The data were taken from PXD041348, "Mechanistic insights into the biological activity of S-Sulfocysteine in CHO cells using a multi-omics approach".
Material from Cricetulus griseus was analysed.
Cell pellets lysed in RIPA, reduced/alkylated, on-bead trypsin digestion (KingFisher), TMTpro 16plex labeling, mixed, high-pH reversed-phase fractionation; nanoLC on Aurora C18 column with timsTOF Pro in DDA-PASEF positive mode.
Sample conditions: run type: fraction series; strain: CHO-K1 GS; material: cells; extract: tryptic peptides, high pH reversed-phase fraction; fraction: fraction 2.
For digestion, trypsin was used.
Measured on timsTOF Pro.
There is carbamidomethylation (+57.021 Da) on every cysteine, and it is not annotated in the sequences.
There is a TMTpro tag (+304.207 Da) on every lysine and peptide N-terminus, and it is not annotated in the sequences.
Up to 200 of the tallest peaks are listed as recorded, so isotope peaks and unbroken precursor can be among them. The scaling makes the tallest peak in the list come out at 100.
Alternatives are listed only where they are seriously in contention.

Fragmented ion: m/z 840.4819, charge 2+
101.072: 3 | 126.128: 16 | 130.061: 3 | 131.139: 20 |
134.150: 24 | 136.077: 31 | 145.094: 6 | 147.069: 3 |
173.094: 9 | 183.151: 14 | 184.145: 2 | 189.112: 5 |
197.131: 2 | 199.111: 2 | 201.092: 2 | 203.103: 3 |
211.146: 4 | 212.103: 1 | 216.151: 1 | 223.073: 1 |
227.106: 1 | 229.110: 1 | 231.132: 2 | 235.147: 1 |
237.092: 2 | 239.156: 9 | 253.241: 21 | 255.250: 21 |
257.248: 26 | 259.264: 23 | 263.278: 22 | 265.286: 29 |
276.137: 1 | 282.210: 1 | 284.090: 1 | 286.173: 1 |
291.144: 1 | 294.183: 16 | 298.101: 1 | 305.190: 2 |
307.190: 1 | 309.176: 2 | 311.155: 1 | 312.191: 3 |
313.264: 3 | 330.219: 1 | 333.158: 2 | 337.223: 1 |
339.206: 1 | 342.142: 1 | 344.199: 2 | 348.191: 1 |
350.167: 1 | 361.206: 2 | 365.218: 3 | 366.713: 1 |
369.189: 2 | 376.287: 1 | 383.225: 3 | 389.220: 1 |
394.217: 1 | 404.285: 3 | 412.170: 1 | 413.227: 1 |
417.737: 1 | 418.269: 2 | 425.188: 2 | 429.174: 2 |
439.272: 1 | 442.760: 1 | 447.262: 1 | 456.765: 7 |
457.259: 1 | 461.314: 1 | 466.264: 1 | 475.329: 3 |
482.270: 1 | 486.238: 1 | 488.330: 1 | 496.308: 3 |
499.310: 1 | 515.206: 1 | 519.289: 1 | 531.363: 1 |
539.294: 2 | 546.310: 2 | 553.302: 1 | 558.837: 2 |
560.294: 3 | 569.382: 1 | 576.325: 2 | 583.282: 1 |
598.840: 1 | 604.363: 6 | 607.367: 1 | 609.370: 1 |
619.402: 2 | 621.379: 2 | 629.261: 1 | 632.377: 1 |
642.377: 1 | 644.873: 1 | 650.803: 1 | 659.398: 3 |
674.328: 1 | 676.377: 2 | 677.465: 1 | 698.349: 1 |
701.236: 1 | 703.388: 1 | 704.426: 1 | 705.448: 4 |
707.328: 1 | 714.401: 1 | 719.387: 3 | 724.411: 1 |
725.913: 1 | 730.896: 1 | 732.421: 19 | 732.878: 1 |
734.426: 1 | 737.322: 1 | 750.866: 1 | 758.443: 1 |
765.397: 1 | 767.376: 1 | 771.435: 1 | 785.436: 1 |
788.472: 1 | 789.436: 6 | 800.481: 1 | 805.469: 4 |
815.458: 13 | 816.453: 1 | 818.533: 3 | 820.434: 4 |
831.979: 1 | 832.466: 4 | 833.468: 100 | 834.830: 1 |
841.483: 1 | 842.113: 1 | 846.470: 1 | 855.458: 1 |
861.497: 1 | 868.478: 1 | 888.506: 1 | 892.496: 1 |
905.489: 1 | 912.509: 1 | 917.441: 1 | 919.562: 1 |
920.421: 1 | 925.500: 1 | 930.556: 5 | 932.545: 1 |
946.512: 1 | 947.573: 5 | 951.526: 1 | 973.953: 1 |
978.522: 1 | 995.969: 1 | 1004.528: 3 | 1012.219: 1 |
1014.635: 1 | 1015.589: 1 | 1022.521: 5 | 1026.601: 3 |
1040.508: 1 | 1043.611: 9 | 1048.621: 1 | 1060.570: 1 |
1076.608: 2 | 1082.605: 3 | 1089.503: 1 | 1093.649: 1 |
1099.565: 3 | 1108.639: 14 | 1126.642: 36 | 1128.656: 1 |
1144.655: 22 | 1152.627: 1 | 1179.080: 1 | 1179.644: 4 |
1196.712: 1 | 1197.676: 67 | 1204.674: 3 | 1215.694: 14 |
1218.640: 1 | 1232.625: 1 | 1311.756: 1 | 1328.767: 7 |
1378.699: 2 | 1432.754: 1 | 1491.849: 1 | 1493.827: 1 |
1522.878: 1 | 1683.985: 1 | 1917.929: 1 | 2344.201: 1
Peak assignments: 101.072 = imm Q; 126.128 = reporter; 131.139 = reporter; 134.150 = reporter; 136.077 = imm Y; 173.094 = internal TA; 183.151 = internal PL-CO; 211.146 = internal PL; 294.183 = internal TPL-H2O; 312.191 = internal TPL; 348.191 = internal ALY; 376.287 = a1; 404.285 = b1; 447.262 = y4-H2O; 475.329 = b2; 604.363 = b3; 704.426 = a4; 714.401 = b4-H2O; 732.421 = b4; 815.458 = b5-H2O; 831.979 = precursor-NH3^2+; 833.468 = b5; 912.509 = b6-H2O; 1026.601 = b7-NH3; 1043.611 = b7; 1076.608 = y10; 1126.642 = b8-H2O; 1144.655 = b8; 1197.676 = b9-H2O; 1215.694 = b9; 1311.756 = b10-NH3; 1328.767 = b10; 1491.849 = b11
Match: VAEQTPLTALYVA
Reliability: secure, 99%
Lower-ranked matches: nothing close
Modifications: only the fixed ones | Elemental formula: C71[13C]7H127N15[15N]2O23 | Theoretical neutral mass: 1678.9466 Da | Precursor mass error: +1.6 ppm | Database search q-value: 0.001 | Measured neutral mass: 1678.949 Da | Stretches of unproven order: P6-L7, V12-A13